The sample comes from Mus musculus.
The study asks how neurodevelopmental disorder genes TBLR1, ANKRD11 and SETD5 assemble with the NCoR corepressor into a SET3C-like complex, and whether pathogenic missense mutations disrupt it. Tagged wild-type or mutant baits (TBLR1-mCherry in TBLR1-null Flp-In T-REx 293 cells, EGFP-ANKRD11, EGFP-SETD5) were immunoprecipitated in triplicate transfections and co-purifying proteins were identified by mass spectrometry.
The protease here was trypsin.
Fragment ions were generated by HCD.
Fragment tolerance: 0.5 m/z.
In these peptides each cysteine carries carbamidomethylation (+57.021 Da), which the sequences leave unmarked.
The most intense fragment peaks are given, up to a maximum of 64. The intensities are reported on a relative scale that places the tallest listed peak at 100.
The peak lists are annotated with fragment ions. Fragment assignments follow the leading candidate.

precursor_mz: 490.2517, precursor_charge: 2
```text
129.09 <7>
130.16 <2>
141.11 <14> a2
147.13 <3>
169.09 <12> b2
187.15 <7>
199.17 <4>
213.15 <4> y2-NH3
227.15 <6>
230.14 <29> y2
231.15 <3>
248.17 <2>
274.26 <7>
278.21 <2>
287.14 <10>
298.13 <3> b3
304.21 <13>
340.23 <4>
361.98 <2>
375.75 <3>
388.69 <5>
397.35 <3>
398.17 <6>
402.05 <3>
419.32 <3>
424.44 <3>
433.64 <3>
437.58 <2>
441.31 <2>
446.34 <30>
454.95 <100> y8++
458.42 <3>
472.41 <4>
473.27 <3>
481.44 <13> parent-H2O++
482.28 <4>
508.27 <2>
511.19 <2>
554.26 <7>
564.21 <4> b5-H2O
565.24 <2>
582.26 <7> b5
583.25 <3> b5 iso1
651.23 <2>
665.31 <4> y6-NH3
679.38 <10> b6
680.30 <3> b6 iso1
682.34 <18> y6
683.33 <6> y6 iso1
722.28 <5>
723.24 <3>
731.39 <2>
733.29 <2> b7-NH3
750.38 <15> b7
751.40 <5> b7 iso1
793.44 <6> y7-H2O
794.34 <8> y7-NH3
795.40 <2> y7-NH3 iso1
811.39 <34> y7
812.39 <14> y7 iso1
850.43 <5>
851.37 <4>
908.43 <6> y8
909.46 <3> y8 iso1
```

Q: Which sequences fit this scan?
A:
  APEQRPAPN (confident)

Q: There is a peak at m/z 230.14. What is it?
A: m/z 230.14 = y2; the last 2 residues (PN), charge 1+.

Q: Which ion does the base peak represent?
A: Assignment for m/z 454.95: y8++, i.e. the last 8 residues (PEQRPAPN), charge 2+.

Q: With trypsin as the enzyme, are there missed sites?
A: Count: 0.